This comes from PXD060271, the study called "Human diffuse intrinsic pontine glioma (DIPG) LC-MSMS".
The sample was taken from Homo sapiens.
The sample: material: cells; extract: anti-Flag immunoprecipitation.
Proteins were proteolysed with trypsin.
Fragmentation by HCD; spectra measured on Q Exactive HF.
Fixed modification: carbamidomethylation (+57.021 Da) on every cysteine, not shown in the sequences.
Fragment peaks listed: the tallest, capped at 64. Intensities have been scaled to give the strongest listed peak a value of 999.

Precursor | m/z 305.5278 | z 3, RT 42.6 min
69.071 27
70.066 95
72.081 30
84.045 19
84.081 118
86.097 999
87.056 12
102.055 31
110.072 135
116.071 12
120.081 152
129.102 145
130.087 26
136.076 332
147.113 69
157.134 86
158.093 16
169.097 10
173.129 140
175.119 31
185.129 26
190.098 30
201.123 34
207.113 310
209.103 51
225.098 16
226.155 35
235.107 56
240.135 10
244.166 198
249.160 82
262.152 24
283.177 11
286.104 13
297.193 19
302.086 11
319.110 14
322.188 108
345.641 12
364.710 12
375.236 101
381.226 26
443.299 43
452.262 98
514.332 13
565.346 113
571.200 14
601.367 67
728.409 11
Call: ISLSAPAKK
Confidence: very strong
Close rivals: none
PTMs: none
Elemental formula: C41H75N11O12
Monoisotopic mass: 913.5597 Da
Share of listed intensity explained: 46%
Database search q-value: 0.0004
Source protein: E3 ubiquitin-protein ligase RBBP6 (RBBP6, Q7Z6E9)
Location: 1200-1208
Order not shown by the fragments: I1-S2, P6-K8
Peak identities: imm P (70.066), imm K-NH3 (84.081), imm L/I (86.097), y1-H2O (129.102), y1-NH3 (130.087), y1 (147.113), a2 (173.129), b2 (201.123), int APA (240.135), y5-NH3^2 (249.160), int PAK (297.193), y4 (443.299), y5 (514.332), y6 (601.367)